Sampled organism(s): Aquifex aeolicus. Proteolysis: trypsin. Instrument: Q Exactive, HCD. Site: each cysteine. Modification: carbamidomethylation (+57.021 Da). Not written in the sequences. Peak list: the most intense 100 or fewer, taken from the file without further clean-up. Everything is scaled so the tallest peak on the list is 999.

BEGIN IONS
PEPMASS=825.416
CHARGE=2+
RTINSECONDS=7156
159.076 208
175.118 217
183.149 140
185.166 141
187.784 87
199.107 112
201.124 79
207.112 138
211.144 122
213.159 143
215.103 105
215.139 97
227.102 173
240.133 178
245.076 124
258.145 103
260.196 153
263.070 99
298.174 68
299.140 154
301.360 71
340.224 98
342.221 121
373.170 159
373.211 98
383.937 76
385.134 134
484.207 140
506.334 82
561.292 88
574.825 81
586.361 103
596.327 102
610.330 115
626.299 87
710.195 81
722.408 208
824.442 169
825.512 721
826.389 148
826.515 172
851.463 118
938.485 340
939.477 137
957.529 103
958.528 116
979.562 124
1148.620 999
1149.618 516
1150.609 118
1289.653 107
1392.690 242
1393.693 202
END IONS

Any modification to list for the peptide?
No, none to report.

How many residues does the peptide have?
Peptide length = 15 residues.

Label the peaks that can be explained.
y2 260.196
y4 506.334
y6 722.408
y7 851.463
y8 938.485
y10 1148.620
y12 1392.690
b2 159.076
b3 258.145
b4 373.170
b3-H2O 240.133
b5-H2O 484.207
internal PI-CO 183.149
internal EP-CO 199.107
internal IS 201.124
internal PI 211.144
internal VD 215.103
internal EP 227.102
internal DE 245.076
internal PIS 298.174
y10 M+1 1149.618
y12 M+1 1393.693

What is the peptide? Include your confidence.
ASVDEPISESEVFIK
Confidence: 0.99

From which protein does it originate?
Flavin-dependent thymidylate synthase (thyX, O66883), residues 218 to 232.

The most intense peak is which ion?
m/z 1148.620, ion y10, the last 10 residues (PISESEVFIK), charge 1+.

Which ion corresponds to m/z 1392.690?
m/z: 1392.690 | Ion: y12 | Description: the last 12 residues (DEPISESEVFIK), charge 1+